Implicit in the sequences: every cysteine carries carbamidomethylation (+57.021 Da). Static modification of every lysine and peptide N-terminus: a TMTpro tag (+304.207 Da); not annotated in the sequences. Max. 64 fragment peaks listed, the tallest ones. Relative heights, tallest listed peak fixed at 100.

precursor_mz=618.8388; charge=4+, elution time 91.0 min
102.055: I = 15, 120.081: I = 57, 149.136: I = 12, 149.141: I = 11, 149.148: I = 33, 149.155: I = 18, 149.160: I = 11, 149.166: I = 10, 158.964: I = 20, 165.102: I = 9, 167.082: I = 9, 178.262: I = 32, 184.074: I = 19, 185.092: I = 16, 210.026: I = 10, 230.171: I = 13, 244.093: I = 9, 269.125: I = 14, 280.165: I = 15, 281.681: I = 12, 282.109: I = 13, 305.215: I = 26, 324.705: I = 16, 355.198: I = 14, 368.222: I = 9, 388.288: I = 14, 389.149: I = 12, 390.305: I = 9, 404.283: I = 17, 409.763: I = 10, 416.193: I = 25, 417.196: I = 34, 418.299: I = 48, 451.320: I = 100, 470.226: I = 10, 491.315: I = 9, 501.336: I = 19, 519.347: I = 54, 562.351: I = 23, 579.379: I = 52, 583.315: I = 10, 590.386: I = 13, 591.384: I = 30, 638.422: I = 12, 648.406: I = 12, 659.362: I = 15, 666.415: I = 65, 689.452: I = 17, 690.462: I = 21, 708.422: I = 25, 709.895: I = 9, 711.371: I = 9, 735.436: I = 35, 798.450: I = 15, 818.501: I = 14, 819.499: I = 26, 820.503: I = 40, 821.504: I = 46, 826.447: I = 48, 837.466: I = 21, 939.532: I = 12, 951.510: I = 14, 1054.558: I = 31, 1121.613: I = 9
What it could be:
#1 ITFCIDPSLGLNEEQK 0.99
Mods: only the fixed ones
Monoisotopic mass: 2471.3227 Da
Mass error: +1.4 ppm
Share of listed intensity explained: 53%
Protein: Isobutyryl-CoA dehydrogenase, mitochondrial (Acad8, Q9D7B6)
Protein positions: 29-44
Specificity: one end was not made by the enzyme
Labelled peaks: 102.06 E immonium | 120.08 F immonium | 167.08 int PS-H2O | 185.09 int PS | 244.09 int NE | 281.68 y2-NH3^2+ | 305.22 intact tag | 355.20 int PSLG | 389.15 int CID | 390.31 a1 | 418.30 b1 | 451.32 y1 | 501.34 b2-H2O | 519.35 b2 | 562.35 y2-NH3 | 579.38 y2 | 638.42 a3 | 648.41 b3-H2O | 666.42 b3 | 708.42 y3 | 709.90 y10^2+ | 798.45 a4 | 826.45 b4 | 837.47 y4 | 939.53 b5 | 951.51 y5 | 1054.56 b6 | 1121.61 y7

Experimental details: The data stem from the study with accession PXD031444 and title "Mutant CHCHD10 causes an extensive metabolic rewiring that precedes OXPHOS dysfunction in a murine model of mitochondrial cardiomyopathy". The sample was taken from Mus musculus. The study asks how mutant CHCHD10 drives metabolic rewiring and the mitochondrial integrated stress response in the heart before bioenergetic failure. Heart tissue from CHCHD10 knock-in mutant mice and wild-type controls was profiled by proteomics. The sample: material: heart. For digestion, trypsin was used. Instrument: Orbitrap Fusion Lumos (fragmentation by HCD).